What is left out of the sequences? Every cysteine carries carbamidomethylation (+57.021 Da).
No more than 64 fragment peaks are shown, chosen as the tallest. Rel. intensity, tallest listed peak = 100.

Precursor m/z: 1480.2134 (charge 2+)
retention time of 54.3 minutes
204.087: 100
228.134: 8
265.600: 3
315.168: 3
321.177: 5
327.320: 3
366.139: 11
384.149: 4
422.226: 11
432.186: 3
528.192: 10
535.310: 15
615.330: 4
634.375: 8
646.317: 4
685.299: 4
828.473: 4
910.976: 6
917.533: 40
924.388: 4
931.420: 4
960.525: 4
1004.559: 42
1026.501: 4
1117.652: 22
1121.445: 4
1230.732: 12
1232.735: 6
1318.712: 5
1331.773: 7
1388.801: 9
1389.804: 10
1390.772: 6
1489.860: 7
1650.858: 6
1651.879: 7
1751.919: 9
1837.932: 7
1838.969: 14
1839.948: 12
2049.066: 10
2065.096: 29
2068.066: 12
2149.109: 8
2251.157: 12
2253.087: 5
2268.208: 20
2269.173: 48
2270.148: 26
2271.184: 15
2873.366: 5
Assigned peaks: nothing assigned
Candidate sequences: none found
Neutral mass: 2958.412 Da

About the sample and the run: The proteins underwent trypsin digestion. The peptide ions were fragmented by HCD.